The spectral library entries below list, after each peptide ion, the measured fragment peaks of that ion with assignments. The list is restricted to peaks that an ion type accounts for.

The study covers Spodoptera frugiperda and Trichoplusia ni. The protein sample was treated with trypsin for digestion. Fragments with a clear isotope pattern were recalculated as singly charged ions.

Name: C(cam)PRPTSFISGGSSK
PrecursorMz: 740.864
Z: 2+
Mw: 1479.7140
msms:
  - mz: 120.081
    intensity: 4
    annotation: "imm F"
  - mz: 129.102
    intensity: 19
    annotation: "y1-H2O"
  - mz: 130.086
    intensity: 10
    annotation: "y1-NH3"
  - mz: 133.043
    intensity: 2
    annotation: "a1"
  - mz: 145.061
    intensity: 2
    annotation: "internal SG"
  - mz: 147.113
    intensity: 14
    annotation: "y1"
  - mz: 199.108
    intensity: 2
    annotation: "internal PT"
  - mz: 202.082
    intensity: 3
    annotation: "internal SGG"
  - mz: 216.134
    intensity: 6
    annotation: "y2-H2O"
  - mz: 234.145
    intensity: 19
    annotation: "y2"
  - mz: 258.090
    intensity: 1
    annotation: "b2"
  - mz: 268.129
    intensity: 2
    annotation: "internal PTS-H2O"
  - mz: 286.138
    intensity: 1
    annotation: "internal PTS"
  - mz: 289.113
    intensity: 1
    annotation: "internal SGGS"
  - mz: 303.166
    intensity: 1
    annotation: "y3-H2O"
  - mz: 321.177
    intensity: 8
    annotation: "y3"
  - mz: 378.198
    intensity: 5
    annotation: "y4"
  - mz: 397.164
    intensity: 2
    annotation: "b3-NH3"
  - mz: 435.220
    intensity: 10
    annotation: "y5"
  - mz: 504.239
    intensity: 3
    annotation: "y6-H2O"
  - mz: 522.252
    intensity: 13
    annotation: "y6"
  - mz: 612.298
    intensity: 2
    annotation: "b5"
  - mz: 635.336
    intensity: 3
    annotation: "y7"
  - mz: 681.310
    intensity: 1
    annotation: "b6-H2O"
  - mz: 699.323
    intensity: 4
    annotation: "b6"
  - mz: 818.398
    intensity: 6
    annotation: "a7"
  - mz: 829.374
    intensity: 1
    annotation: "b7-NH3"
  - mz: 846.393
    intensity: 20
    annotation: "b7"
  - mz: 931.483
    intensity: 16
    annotation: "a8"
  - mz: 959.477
    intensity: 18
    annotation: "b8"
  - mz: 1018.512
    intensity: 5
    annotation: "a9"
  - mz: 1028.500
    intensity: 4
    annotation: "b9-H2O"
  - mz: 1046.509
    intensity: 8
    annotation: "b9"
  - mz: 1067.537
    intensity: 8
    annotation: "y11"
  - mz: 1085.520
    intensity: 2
    annotation: "b10-H2O"
  - mz: 1103.533
    intensity: 6
    annotation: "b10"
  - mz: 1132.553
    intensity: 5
    annotation: "a11"
  - mz: 1160.553
    intensity: 11
    annotation: "b11"
  - mz: 1219.589
    intensity: 11
    annotation: "a12"
  - mz: 1229.573
    intensity: 4
    annotation: "b12-H2O"
  - mz: 1247.587
    intensity: 7
    annotation: "b12"
  - mz: 1306.621
    intensity: 8
    annotation: "a13"
  - mz: 1316.600
    intensity: 2
    annotation: "b13-H2O"
  - mz: 1320.691
    intensity: 1
    annotation: "y13"
  - mz: 1334.617
    intensity: 5
    annotation: "b13"
  - mz: 1480.720
    intensity: 100
    annotation: "parent"
Chance of being right: 99%

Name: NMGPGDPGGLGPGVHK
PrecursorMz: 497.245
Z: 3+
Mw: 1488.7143
msms:
  - mz: 110.072
    intensity: 44
    annotation: "imm H"
  - mz: 129.102
    intensity: 42
    annotation: "y1-H2O"
  - mz: 130.087
    intensity: 20
    annotation: "y1-NH3"
  - mz: 147.113
    intensity: 34
    annotation: "y1"
  - mz: 212.103
    intensity: 33
    annotation: "internal GPG"
  - mz: 218.096
    intensity: 45
    annotation: "a2"
  - mz: 229.064
    intensity: 22
    annotation: "b2-NH3"
  - mz: 246.091
    intensity: 34
    annotation: "b2"
  - mz: 266.162
    intensity: 22
    annotation: "y2-H2O"
  - mz: 270.108
    intensity: 50
    annotation: "internal PGD"
  - mz: 284.172
    intensity: 37
    annotation: "y2"
  - mz: 286.086
    intensity: 6
    annotation: "b3-NH3"
  - mz: 325.187
    intensity: 8
    annotation: "internal PGGL"
  - mz: 327.130
    intensity: 52
    annotation: "internal GPGD"
  - mz: 391.208
    intensity: 7
    annotation: "internal PGVH"
  - mz: 440.263
    intensity: 7
    annotation: "y4"
  - mz: 481.201
    intensity: 8
    annotation: "internal PGDPGG"
  - mz: 537.314
    intensity: 35
    annotation: "y5"
  - mz: 572.208
    intensity: 6
    annotation: "b6"
  - mz: 594.336
    intensity: 55
    annotation: "y6"
  - mz: 707.421
    intensity: 11
    annotation: "y7"
  - mz: 764.444
    intensity: 8
    annotation: "y8"
  - mz: 821.462
    intensity: 22
    annotation: "y9"
  - mz: 918.516
    intensity: 100
    annotation: "y10"
Chance of being right: 99%

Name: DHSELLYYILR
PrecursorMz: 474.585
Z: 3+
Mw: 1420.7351
msms:
  - mz: 110.071
    intensity: 7
    annotation: "imm H"
  - mz: 136.076
    intensity: 100
    annotation: "imm Y"
  - mz: 158.092
    intensity: 5
    annotation: "y1-NH3"
  - mz: 175.119
    intensity: 23
    annotation: "y1"
  - mz: 199.180
    intensity: 3
    annotation: "internal LL-CO"
  - mz: 217.081
    intensity: 1
    annotation: "internal SE"
  - mz: 225.098
    intensity: 5
    annotation: "a2"
  - mz: 227.175
    intensity: 2
    annotation: "internal LL"
  - mz: 235.082
    intensity: 1
    annotation: "b2-H2O"
  - mz: 249.159
    intensity: 9
    annotation: "internal LY-CO"
  - mz: 253.093
    intensity: 24
    annotation: "b2"
  - mz: 271.176
    intensity: 10
    annotation: "y2-NH3"
  - mz: 277.155
    intensity: 5
    annotation: "internal LY"
  - mz: 288.203
    intensity: 17
    annotation: "y2"
  - mz: 299.139
    intensity: 10
    annotation: "internal YY-CO"
  - mz: 322.115
    intensity: 6
    annotation: "b3-H2O"
  - mz: 327.134
    intensity: 7
    annotation: "internal YY"
  - mz: 330.166
    intensity: 2
    annotation: "internal SEL"
  - mz: 340.124
    intensity: 7
    annotation: "b3"
  - mz: 354.141
    intensity: 1
    annotation: "internal HSE"
  - mz: 384.259
    intensity: 2
    annotation: "y3-NH3"
  - mz: 401.287
    intensity: 30
    annotation: "y3"
  - mz: 440.216
    intensity: 2
    annotation: "internal LYY"
  - mz: 441.173
    intensity: 2
    annotation: "a4"
  - mz: 451.157
    intensity: 11
    annotation: "b4-H2O"
  - mz: 467.226
    intensity: 1
    annotation: "internal HSEL"
  - mz: 469.168
    intensity: 26
    annotation: "b4"
  - mz: 547.323
    intensity: 2
    annotation: "y4-NH3"
  - mz: 554.256
    intensity: 7
    annotation: "a5"
  - mz: 564.244
    intensity: 4
    annotation: "b5-H2O"
  - mz: 564.350
    intensity: 48
    annotation: "y4"
  - mz: 582.252
    intensity: 31
    annotation: "b5"
  - mz: 667.339
    intensity: 2
    annotation: "a6"
  - mz: 677.323
    intensity: 4
    annotation: "b6-H2O"
  - mz: 695.335
    intensity: 14
    annotation: "b6"
  - mz: 727.413
    intensity: 29
    annotation: "y5"
  - mz: 840.501
    intensity: 1
    annotation: "y6"
  - mz: 858.400
    intensity: 2
    annotation: "b7"
Chance of being right: 99%

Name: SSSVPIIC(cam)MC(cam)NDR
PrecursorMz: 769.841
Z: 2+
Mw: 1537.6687
msms:
  - mz: 133.043
    intensity: 3
    annotation: "imm C(cam)"
  - mz: 147.077
    intensity: 4
    annotation: "a2"
  - mz: 157.061
    intensity: 5
    annotation: "b2-H2O"
  - mz: 158.092
    intensity: 3
    annotation: "y1-NH3"
  - mz: 175.072
    intensity: 8
    annotation: "b2"
  - mz: 175.119
    intensity: 25
    annotation: "y1"
  - mz: 183.149
    intensity: 28
    annotation: "internal PI-CO"
  - mz: 197.129
    intensity: 3
    annotation: "internal VP"
  - mz: 211.144
    intensity: 21
    annotation: "internal PI"
  - mz: 244.093
    intensity: 53
    annotation: "b3-H2O"
  - mz: 262.104
    intensity: 8
    annotation: "b3"
  - mz: 324.228
    intensity: 4
    annotation: "internal PII"
  - mz: 343.162
    intensity: 12
    annotation: "b4-H2O"
  - mz: 484.259
    intensity: 2
    annotation: "internal PIIC(cam)"
  - mz: 564.218
    intensity: 4
    annotation: "y4"
  - mz: 695.259
    intensity: 9
    annotation: "y5"
  - mz: 838.262
    intensity: 2
    annotation: "y6-NH3"
  - mz: 855.289
    intensity: 24
    annotation: "y6"
  - mz: 968.373
    intensity: 32
    annotation: "y7"
  - mz: 1081.459
    intensity: 9
    annotation: "y8"
  - mz: 1161.482
    intensity: 6
    annotation: "y9-NH3"
  - mz: 1178.511
    intensity: 100
    annotation: "y9"
Chance of being right: 99%